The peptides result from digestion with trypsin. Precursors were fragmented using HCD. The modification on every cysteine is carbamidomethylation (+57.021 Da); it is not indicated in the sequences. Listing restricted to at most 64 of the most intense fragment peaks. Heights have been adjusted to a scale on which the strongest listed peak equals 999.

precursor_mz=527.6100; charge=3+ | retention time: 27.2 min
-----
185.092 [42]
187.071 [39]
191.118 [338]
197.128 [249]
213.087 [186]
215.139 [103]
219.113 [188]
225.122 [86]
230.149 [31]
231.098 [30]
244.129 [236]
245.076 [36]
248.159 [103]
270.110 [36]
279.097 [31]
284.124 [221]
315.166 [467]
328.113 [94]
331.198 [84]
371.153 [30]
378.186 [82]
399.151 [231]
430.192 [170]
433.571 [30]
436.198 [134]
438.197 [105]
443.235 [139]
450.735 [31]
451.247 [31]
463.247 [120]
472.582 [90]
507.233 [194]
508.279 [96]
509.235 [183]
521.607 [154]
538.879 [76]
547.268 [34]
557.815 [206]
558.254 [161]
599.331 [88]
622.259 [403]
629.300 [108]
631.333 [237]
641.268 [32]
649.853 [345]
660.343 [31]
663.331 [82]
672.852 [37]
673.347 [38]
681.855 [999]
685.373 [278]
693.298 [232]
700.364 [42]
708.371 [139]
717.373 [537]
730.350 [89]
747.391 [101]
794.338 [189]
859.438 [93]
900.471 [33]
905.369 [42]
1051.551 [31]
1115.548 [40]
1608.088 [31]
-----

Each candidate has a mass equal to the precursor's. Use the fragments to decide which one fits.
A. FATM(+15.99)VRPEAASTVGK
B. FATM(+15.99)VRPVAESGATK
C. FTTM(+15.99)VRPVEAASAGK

The answer is FATM(+15.99)VRPVAESGATK, option B. Looking at matched b and y ions, we get 7 for A, 9 for B and 1 for C.

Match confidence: confident
Annotated peaks:
681.855 y_13²⁺
717.373 y_14²⁺
649.853 y_13-CH4SO²⁺
191.118 a_2
685.373 y_14-CH4SO²⁺
631.333 y_12²⁺
557.815 y_11²⁺
219.113 b_2
521.607 p-H2O³⁺
708.371 y_14-H2O²⁺
463.247 y_5
248.159 y_2
508.279 y_10²⁺
599.331 y_12-CH4SO²⁺
663.331 y_7
673.347 y_13-NH3²⁺
672.852 y_13-H2O²⁺
900.471 b_8-H2O
450.735 b_8-H2O²⁺
230.149 y_2-H2O